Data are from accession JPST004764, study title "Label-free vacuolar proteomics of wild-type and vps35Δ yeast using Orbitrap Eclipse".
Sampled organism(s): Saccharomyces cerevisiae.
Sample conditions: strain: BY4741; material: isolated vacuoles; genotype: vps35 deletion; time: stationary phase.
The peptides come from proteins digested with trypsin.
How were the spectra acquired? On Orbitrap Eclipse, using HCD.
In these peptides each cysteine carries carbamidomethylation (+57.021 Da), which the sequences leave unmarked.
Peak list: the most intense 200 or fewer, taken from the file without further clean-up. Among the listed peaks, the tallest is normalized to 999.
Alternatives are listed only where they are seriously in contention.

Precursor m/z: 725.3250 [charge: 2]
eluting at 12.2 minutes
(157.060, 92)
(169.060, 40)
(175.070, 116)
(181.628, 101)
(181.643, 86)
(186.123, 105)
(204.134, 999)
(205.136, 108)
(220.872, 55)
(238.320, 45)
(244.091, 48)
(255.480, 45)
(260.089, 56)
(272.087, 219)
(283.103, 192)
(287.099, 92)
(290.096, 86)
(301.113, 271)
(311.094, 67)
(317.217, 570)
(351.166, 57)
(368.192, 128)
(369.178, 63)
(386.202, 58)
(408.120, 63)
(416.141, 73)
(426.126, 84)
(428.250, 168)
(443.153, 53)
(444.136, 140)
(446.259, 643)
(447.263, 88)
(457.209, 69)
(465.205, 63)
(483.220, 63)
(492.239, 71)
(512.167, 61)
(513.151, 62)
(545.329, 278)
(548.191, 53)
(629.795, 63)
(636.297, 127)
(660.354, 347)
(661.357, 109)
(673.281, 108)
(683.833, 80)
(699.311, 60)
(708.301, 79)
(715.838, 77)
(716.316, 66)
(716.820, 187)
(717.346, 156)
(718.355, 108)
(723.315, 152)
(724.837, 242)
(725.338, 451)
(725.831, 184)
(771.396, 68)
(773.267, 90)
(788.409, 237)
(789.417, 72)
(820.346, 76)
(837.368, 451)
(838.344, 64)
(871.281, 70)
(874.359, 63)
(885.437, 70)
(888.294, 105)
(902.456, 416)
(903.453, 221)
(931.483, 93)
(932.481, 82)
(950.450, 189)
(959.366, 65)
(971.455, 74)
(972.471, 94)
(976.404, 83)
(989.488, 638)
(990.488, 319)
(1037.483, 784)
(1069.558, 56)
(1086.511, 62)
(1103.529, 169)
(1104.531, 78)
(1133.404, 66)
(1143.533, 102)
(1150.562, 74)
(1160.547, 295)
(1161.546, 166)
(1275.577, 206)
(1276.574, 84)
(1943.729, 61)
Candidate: SSDGNSNQDVEIGK
Reliability: 99%
PTMs: none
Monoisotopic mass: 1448.6379 Da
Mass error: -1.7 ppm
Matched intensity: 55%
Bond coverage: 11 of 13
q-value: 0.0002
Source protein: Vacuolar transporter chaperone 3 complex subunit 3 (VTC3, Q02725)
Residues: 269-282
Protein's organism: Saccharomyces cerevisiae
Neutral mass: 1448.635 Da
Identified fragments: b2-H2O (157.060), b2 (175.070), y2-H2O (186.123), y2 (204.134), y2 13C (205.136), internal-QD (244.091), internal-SDG (260.089), b3-H2O (272.087), internal-DGN (287.099), b3 (290.096), y3 (317.217), y4-H2O (428.250), b5-H2O (443.153), b5-NH3 (444.136), y4 (446.259), y4 13C (447.263), y5 (545.329), b6 (548.191), y6 (660.354), y6 13C (661.357), p-H2O++ (716.316), b8-NH3 (773.267), y7 (788.409), y7 13C (789.417), y8-NH3 (885.437), b9-NH3 (888.294), y8 (902.456), y8 13C (903.453), y9-NH3 (972.471), y9 (989.488), y9 13C (990.488), y10-NH3 (1086.511), y10 (1103.529), y10 13C (1104.531), y11-NH3 (1143.533), y11 (1160.547), y11 13C (1161.546), y12 (1275.577), y12 13C (1276.574)